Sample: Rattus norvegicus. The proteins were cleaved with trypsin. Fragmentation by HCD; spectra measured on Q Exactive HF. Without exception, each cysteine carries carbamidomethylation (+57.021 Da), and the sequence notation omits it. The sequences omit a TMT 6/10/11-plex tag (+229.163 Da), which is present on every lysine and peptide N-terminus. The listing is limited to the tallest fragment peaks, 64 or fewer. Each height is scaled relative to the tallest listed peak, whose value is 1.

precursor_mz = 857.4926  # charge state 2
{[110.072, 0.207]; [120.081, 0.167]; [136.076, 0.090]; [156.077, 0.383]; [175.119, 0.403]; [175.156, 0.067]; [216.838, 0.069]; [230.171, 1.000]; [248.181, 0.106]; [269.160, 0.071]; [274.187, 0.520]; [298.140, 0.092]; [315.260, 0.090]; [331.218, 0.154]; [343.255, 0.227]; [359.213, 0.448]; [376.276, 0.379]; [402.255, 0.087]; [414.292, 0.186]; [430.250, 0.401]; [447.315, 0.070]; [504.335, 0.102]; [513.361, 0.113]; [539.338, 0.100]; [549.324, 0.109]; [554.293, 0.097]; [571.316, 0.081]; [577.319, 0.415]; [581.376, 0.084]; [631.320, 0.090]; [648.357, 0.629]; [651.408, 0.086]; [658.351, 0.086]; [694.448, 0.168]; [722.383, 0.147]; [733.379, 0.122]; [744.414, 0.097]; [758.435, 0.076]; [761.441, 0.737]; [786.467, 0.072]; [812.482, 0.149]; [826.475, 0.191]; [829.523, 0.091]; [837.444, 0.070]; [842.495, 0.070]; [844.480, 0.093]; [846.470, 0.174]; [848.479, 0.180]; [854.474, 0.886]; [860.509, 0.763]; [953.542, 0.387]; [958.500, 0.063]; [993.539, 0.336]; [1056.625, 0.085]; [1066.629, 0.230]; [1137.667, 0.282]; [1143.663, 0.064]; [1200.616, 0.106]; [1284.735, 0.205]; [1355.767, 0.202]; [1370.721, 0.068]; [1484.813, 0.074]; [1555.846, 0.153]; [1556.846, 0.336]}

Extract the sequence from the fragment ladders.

Precursor (2+) at m/z 857.4926: neutral mass 1712.971 Da.

y ions in order from the C-terminus, measured from water plus a proton (19.018):
y1 175.119: +156.101 = R
y2 274.187: +99.068 = V
y? 571.316: +297.129 = a gap, not read here
y? 658.351: +87.035 = S
y? 854.474: +196.123 = a gap (could be P + V, in either order)
y? 953.542: +99.068 = V
y? 1066.629: +113.087 = L/I
y? 1137.667: +71.038 = A
y? 1284.735: +147.068 = F
y? 1355.767: +71.032 = A
From the last y ion up to MH+: 358.21 = E with the terminal +229.16

Reading from the N-terminal end, the b series starts at a proton (1.007):
b1 359.213: +358.206 = E with the terminal +229.16
b2 430.250: +71.037 = A
b3 577.319: +147.069 = F
b4 648.357: +71.038 = A
b5 761.441: +113.084 = L/I
b6 860.509: +99.068 = V
b8 1056.625: +196.116 = a gap (could be P + V, in either order)
b9 1143.663: +87.038 = S

Together the steps give EAFALV{196.116}S{297.129}VR, with each open stretch written as its mass. L = Leu or Ile.

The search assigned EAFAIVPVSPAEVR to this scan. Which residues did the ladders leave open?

PV weighs 196.121, for the gap of 196.116.
PAE weighs 297.132, for the gap of 297.129.
Its calculated mass is 1712.966 Da, and the precursor gives 1712.971.

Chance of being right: 99%
Fragment matches: 120.081 F immonium; 175.119 y1; 230.171 tag ion; 274.187 y2; 298.140 internal-PAE; 331.218 a1; 359.213 b1; 402.255 a2; 430.250 b2; 549.324 a3; 554.293 y5-NH3; 571.316 y5; 577.319 b3; 648.357 b4; 658.351 y6; 761.441 b5; 837.444 y8-NH3; 842.495 b6-H2O; 848.479 prec-H2O++; 854.474 y8; 860.509 b6; 953.542 y9; 1056.625 b8; 1066.629 y10; 1137.667 y11; 1143.663 b9; 1284.735 y12; 1355.767 y13